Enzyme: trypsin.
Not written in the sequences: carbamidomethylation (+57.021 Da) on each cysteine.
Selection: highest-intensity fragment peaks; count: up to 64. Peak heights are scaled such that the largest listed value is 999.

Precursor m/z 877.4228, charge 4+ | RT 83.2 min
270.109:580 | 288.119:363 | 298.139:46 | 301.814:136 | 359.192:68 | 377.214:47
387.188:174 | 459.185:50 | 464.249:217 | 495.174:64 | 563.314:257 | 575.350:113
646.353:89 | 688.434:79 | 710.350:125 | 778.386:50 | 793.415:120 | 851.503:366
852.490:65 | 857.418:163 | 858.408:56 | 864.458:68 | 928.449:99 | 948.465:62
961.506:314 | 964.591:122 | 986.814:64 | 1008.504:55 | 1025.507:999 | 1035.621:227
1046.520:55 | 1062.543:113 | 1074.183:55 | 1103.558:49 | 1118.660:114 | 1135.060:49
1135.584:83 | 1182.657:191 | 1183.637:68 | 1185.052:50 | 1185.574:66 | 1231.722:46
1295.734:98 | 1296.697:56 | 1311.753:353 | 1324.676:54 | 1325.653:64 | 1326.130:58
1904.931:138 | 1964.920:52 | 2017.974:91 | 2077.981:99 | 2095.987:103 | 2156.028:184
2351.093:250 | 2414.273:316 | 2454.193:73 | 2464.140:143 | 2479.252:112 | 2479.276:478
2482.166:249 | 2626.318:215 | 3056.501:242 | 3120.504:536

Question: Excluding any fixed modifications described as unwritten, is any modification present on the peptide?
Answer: Yes, this peptide has oxidation on M26.

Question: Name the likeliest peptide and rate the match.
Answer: DTAVYDTDFPILHNPRPDDVSLPAFM(+15.99)VSTTR, probability 90%

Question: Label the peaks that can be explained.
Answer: y9 at 1025.507 | b3-18 at 270.109 | y27 at 3120.504 | y22 at 2479.276 | b3 at 288.119 | y9-64 at 961.506 | y5 at 563.314 | b21-18 at 2351.093 | b22 at 2482.166 | y27-64 at 3056.501 | y4 at 464.249 | y23 at 2626.318 | y19 at 2156.028 | b4 at 387.188 | y7 at 857.418 | y17 at 1904.931 | y6 at 710.350 | y7-64 at 793.415 | y8 at 928.449 | y6-64 at 646.353 | a22 at 2454.193 | a4 at 359.192 | y8-64 at 864.458 | int. YDTD at 495.174 | b24^2+ at 1325.653 | y12 at 1324.676 | b21^2+ at 1185.052 | y20^2+ at 1135.060 | y3 at 377.214
Likely interfering peptide: TNDQLM(+15.99)AIYLSSLIR (2+, m/z 877.46): b4 at 459.185 | y5 at 575.350 | y6 at 688.434 | y7 at 851.503 | y9 at 1035.621 | y10 at 1182.657 | y11 at 1295.734